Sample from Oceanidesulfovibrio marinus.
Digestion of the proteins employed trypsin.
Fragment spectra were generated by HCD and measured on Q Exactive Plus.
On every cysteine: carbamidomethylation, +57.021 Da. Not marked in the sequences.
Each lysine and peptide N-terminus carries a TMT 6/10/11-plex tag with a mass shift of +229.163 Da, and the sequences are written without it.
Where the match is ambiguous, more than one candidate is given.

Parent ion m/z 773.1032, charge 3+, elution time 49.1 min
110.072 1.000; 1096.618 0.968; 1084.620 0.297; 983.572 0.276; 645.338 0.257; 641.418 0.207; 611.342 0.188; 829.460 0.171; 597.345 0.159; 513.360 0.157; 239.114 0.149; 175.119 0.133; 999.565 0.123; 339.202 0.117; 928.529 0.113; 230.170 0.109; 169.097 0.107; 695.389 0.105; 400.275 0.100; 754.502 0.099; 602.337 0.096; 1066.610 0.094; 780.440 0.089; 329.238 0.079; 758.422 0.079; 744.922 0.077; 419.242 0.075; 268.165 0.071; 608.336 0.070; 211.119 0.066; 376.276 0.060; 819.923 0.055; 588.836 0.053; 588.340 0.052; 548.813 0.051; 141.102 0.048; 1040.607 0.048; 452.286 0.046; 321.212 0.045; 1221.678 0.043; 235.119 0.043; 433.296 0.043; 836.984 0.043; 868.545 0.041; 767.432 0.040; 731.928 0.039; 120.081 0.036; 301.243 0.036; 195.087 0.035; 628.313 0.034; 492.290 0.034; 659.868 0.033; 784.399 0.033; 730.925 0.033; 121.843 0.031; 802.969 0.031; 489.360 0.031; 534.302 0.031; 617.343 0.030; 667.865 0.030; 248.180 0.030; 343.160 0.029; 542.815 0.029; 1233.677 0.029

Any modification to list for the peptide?
The answer is no.

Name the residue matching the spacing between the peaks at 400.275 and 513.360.
For a gap of 113.085, the match is leucine or isoleucine (L/I), with residue mass 113.084.

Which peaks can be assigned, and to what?
110.072 = imm H, 141.102 = int(PA-28), 169.097 = int(PA), 175.119 = y1, 211.119 = int(TH-28), 230.170 = tag ion, 235.119 = int(HP), 239.114 = int(TH), 268.165 = int(PAV), 301.243 = a1, 329.238 = b1, 339.202 = int(PAVA), 343.160 = int(LND), 400.275 = b2, 419.242 = y3, 452.286 = int(PAVAI), 513.360 = b3, 548.813 = y10^2+, 602.337 = b9-18^2+, 608.336 = y11-18^2+, 611.342 = b9^2+, 617.343 = y11^2+, 628.313 = y5-17, 641.418 = b4, 645.338 = y5, 659.868 = b10^2+, 667.865 = y12^2+, 695.389 = b11^2+, 744.922 = b12^2+, 754.502 = b5, 758.422 = y6, 767.432 = parent-17^3+, 780.440 = b13^2+, 829.460 = y7, 836.984 = b14^2+, 868.545 = b6, 928.529 = y8, 983.572 = b7, 999.565 = y9, 1066.610 = b8-18, 1084.620 = b8, 1096.618 = y10, 1221.678 = b9, 1233.677 = y11

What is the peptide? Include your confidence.
VAIQLNDTHPAVAIPELMR (near certain)

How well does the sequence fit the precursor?
The theoretical m/z is 773.1015, which gives an error of +2.2 ppm.

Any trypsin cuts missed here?
Zero missed sites.

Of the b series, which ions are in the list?
b1, b2, b3, b4, b5, b6, b7, b8, b9, b10, b11, b12, b13 and b14.